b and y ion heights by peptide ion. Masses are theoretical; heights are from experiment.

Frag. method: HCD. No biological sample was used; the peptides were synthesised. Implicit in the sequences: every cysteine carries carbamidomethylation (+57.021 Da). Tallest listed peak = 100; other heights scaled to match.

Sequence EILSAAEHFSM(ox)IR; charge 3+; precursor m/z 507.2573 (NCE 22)
m/z=243.1339, relInt=7, id=b2
m/z=403.7025, relInt=3, id=y6²⁺
m/z=468.2238, relInt=3, id=y7²⁺
m/z=503.7424, relInt=20, id=y8²⁺
m/z=522.2704, relInt=2, id=y4
m/z=539.2609, relInt=32, id=y9²⁺
m/z=582.7770, relInt=100, id=y10²⁺
m/z=639.3190, relInt=58, id=y11²⁺
m/z=669.3389, relInt=6, id=y5

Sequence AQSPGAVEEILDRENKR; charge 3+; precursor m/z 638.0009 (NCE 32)
m/z=175.1190, relInt=16, id=y1
m/z=200.1030, relInt=36, id=b2
m/z=287.1350, relInt=14, id=b3
m/z=303.2139, relInt=1, id=y2
m/z=351.7039, relInt=3, id=y5²⁺
m/z=417.2568, relInt=2, id=y3
m/z=522.3015, relInt=3, id=y8²⁺
m/z=546.2994, relInt=2, id=y4
m/z=586.8228, relInt=6, id=y9²⁺
m/z=651.3441, relInt=7, id=y10²⁺
m/z=700.8782, relInt=11, id=y11²⁺
m/z=702.4006, relInt=8, id=y5
m/z=736.3968, relInt=12, id=y12²⁺
m/z=764.9075, relInt=30, id=y13²⁺
m/z=813.4339, relInt=85, id=y14²⁺
m/z=856.9500, relInt=100, id=y15²⁺

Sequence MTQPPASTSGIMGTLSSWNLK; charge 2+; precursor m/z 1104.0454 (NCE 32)
m/z=147.1128, relInt=5, id=y1
m/z=233.0954, relInt=2, id=b2
m/z=260.1969, relInt=6, id=y2
m/z=361.1540, relInt=3, id=b3
m/z=374.2398, relInt=7, id=y3
m/z=458.2068, relInt=1, id=b4
m/z=560.3191, relInt=6, id=y4
m/z=626.2966, relInt=2, id=b6
m/z=647.3511, relInt=7, id=y5
m/z=734.3832, relInt=8, id=y6
m/z=847.4672, relInt=5, id=y7
m/z=875.4456, relInt=4, id=y17²⁺
m/z=923.9720, relInt=100, id=y18²⁺
m/z=948.5149, relInt=3, id=y8
m/z=1005.5364, relInt=9, id=y9
m/z=1136.5769, relInt=11, id=y10
m/z=1249.6609, relInt=2, id=y11
m/z=1306.6824, relInt=6, id=y12
m/z=1393.7144, relInt=7, id=y13
m/z=1494.7621, relInt=5, id=y14
m/z=1581.7941, relInt=6, id=y15
m/z=1652.8312, relInt=2, id=y16
m/z=1749.8840, relInt=8, id=y17
m/z=1846.9368, relInt=9, id=y18

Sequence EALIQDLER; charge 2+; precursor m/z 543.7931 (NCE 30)
m/z=175.1190, relInt=12, id=y1
m/z=201.0870, relInt=27, id=b2
m/z=304.1616, relInt=6, id=y2
m/z=314.1711, relInt=18, id=b3
m/z=330.6692, relInt=1, id=y5²⁺
m/z=387.2112, relInt=6, id=y6²⁺
m/z=417.2456, relInt=14, id=y3
m/z=443.7533, relInt=2, id=y7²⁺
m/z=532.2725, relInt=31, id=y4
m/z=660.3311, relInt=100, id=y5
m/z=773.4152, relInt=44, id=y6
m/z=886.4993, relInt=18, id=y7

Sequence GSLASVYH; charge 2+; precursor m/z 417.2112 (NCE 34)
m/z=145.0608, relInt=6, id=b2
m/z=156.0768, relInt=100, id=y1
m/z=258.1448, relInt=11, id=b3
m/z=319.1401, relInt=63, id=y2
m/z=329.1819, relInt=1, id=b4
m/z=418.2085, relInt=8, id=y3
m/z=505.2405, relInt=28, id=y4
m/z=576.2776, relInt=36, id=y5
m/z=689.3617, relInt=4, id=y6

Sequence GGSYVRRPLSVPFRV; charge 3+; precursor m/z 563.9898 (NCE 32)
m/z=259.6579, relInt=25, id=y4²⁺
m/z=388.7117, relInt=62, id=b7²⁺
m/z=518.3085, relInt=100, id=y4
m/z=535.8271, relInt=12, id=y9²⁺
m/z=537.2961, relInt=25, id=b10²⁺
m/z=586.8304, relInt=62, id=b11²⁺
m/z=617.3770, relInt=12, id=y5
m/z=704.4090, relInt=25, id=y6
m/z=708.8909, relInt=38, id=b13²⁺
m/z=914.5458, relInt=25, id=y8

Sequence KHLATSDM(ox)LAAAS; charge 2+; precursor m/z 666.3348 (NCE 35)
m/z=106.0499, relInt=10, id=y1
m/z=177.0870, relInt=25, id=y2
m/z=248.1241, relInt=4, id=y3
m/z=266.1612, relInt=10, id=b2
m/z=319.1612, relInt=2, id=y4
m/z=377.1981, relInt=14, id=b7²⁺
m/z=379.2452, relInt=13, id=b3
m/z=450.2823, relInt=15, id=b4
m/z=450.7158, relInt=100, id=b8²⁺
m/z=507.2579, relInt=71, id=b9²⁺
m/z=542.7764, relInt=70, id=b10²⁺
m/z=551.3300, relInt=7, id=b5
m/z=578.2950, relInt=25, id=b11²⁺
m/z=613.8135, relInt=5, id=b12²⁺
m/z=638.3621, relInt=3, id=b6
m/z=753.3890, relInt=13, id=b7
m/z=900.4244, relInt=34, id=b8
m/z=1013.5084, relInt=10, id=b9
m/z=1084.5455, relInt=10, id=b10
m/z=1155.5826, relInt=5, id=b11
m/z=1203.5674, relInt=1, id=y12

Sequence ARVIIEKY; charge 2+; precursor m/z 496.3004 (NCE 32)
m/z=182.0812, relInt=15, id=y1
m/z=228.1455, relInt=4, id=b2
m/z=310.1761, relInt=19, id=y2
m/z=327.2139, relInt=4, id=b3
m/z=405.7634, relInt=2, id=b7²⁺
m/z=439.2187, relInt=3, id=y3
m/z=440.2980, relInt=27, id=b4
m/z=552.3028, relInt=1, id=y4
m/z=553.3820, relInt=50, id=b5
m/z=665.3868, relInt=2, id=y5
m/z=682.4246, relInt=100, id=b6
m/z=810.5196, relInt=20, id=b7

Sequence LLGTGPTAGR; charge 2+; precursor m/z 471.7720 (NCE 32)
m/z=175.1190, relInt=2, id=y1
m/z=227.1754, relInt=17, id=b2
m/z=232.1404, relInt=2, id=y2
m/z=251.1426, relInt=4, id=y5²⁺
m/z=279.6534, relInt=2, id=y6²⁺
m/z=284.1969, relInt=4, id=b3
m/z=303.1775, relInt=2, id=y3
m/z=330.1772, relInt=1, id=y7²⁺
m/z=404.2252, relInt=2, id=y4
m/z=501.2780, relInt=16, id=y5
m/z=558.2994, relInt=24, id=y6
m/z=659.3471, relInt=11, id=y7
m/z=716.3686, relInt=100, id=y8
m/z=829.4526, relInt=10, id=y9